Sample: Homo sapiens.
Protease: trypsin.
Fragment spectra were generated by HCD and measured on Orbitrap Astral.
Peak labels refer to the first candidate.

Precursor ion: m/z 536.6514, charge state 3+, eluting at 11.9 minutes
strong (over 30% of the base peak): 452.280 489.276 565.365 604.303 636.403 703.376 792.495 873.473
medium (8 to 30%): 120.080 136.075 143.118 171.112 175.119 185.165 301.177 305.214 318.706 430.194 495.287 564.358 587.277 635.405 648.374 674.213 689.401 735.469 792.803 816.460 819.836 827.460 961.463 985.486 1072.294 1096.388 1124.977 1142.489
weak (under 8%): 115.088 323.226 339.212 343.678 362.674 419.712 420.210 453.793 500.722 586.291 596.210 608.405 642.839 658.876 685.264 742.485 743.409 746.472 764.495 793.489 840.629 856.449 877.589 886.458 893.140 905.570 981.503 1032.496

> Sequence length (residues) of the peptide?
The peptide has 12 residues.

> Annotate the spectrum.
175.119 is y1, 489.276 is y4, 604.303 is y5, 703.376 is y6, 816.460 is y7, 873.473 is y8, 452.280 is b1, 565.365 is b2, 636.403 is b3, 735.469 is b4, 792.495 is b5, 905.570 is b6, 586.291 is y5-H2O, 587.277 is y5-NH3, 343.678 is y6-NH3(2+), 856.449 is y8-NH3, 608.405 is a3, 764.495 is a5, 143.118 is internal AV-CO, 171.112 is internal AV, 430.194 is internal VDNT, 120.080 is immonium F, 305.214 is cleaved tag

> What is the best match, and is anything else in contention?
- [TMTpro]-FLAVGLVDNTVR, 99%